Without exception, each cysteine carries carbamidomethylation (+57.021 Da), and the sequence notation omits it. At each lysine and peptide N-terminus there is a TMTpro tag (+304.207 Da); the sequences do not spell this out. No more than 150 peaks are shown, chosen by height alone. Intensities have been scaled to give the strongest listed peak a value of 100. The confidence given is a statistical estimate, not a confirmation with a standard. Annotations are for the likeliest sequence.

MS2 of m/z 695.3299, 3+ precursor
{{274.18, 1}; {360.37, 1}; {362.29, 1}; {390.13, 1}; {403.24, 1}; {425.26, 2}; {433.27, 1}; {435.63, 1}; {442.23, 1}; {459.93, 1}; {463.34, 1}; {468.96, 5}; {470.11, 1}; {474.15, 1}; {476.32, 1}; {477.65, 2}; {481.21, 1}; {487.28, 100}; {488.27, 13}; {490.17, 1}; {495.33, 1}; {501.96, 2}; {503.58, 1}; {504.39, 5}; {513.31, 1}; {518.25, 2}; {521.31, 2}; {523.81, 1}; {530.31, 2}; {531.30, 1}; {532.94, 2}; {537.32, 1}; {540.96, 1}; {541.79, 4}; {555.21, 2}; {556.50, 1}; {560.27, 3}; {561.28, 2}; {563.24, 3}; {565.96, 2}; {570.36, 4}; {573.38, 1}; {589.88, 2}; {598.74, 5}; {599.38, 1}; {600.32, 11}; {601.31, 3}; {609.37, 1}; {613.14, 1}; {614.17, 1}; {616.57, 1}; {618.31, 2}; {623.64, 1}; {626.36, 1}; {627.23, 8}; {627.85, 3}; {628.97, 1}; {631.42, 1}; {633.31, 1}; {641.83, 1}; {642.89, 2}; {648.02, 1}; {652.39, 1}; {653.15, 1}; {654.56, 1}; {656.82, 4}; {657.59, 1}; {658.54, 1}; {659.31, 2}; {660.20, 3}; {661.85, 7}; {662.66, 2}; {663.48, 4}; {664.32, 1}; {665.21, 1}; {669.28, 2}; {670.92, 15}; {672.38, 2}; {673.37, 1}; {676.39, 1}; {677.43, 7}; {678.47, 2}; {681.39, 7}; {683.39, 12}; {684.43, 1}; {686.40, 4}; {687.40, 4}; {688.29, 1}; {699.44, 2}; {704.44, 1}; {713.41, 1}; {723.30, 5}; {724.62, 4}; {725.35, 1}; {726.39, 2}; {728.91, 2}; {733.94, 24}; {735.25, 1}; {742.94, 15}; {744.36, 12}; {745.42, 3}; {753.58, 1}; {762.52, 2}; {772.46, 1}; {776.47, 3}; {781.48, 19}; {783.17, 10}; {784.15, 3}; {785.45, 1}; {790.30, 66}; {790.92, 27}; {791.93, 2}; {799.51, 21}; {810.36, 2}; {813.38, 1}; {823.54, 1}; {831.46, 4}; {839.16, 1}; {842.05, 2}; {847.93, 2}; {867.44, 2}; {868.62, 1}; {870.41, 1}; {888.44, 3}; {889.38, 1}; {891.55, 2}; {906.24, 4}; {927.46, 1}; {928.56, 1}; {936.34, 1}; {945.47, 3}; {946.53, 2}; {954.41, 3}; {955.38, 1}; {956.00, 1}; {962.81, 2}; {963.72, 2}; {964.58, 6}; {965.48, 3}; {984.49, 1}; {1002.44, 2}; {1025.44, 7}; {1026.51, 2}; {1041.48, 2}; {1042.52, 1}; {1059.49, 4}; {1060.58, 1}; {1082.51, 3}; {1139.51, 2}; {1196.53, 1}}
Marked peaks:
* 487.28 = y4
* 600.32 = y5
* 744.36 = y7
* 831.46 = y8
* 888.44 = y9
* 945.47 = y10
* 1059.49 = y12
* 530.31 = y12++
* 681.39 = y16++
* 563.24 = b4
* 723.30 = b5
* 810.36 = b6
* 867.44 = b7
* 954.41 = b8
* 1025.44 = b9
* 1082.51 = b10
* 541.79 = b10++
* 570.36 = b11++
* 598.74 = b12++
* 627.23 = b13++
* 670.92 = b14++
* 699.44 = b15++
* 742.94 = b16++
* 799.51 = b17++
* 847.93 = b18++
* 733.94 = b16-H2O++
* 790.30 = b17-H2O++
* 488.27 = y4 isotope
* 601.31 = y5 isotope
* 745.42 = y7 isotope
* 868.62 = b7 isotope
* 889.38 = y9 isotope
* 955.38 = b8 isotope
* 1026.51 = b9 isotope
* 1060.58 = y12 isotope
Top hit: GGGSCSGSAGGGGSGSLPSQR, probability 99%
Elemental formula: C74[13C]7H135N27[15N]2O33S | Explained intensity: 58% | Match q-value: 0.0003 | Source protein: Protein CASC3 (CASC3, O15234) | Residues the ladder does not order: G1-S4, S19-R21

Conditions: The sample comes from Homo sapiens. Biotin-labelled proteins captured on streptavidin magnetic beads, eluted by boiling, digested, TMT labelled, peptides fractionated; LC-MS/MS on Q Exactive Orbitrap. Sample details: strain: HEK293; material: streptavidin pulldown of cell lysate; extract: biotinylated proteins (BASU proximity labelling, streptavidin enrichment); mixed conditions: ZIKV sfRNA-BoxB or control RNA motif, Zika virus or mock infection. The protease here was trypsin. Instrument and fragmentation method: Q Exactive HF, CID. Fragment masses are of low resolution, good to about 0.5 m/z.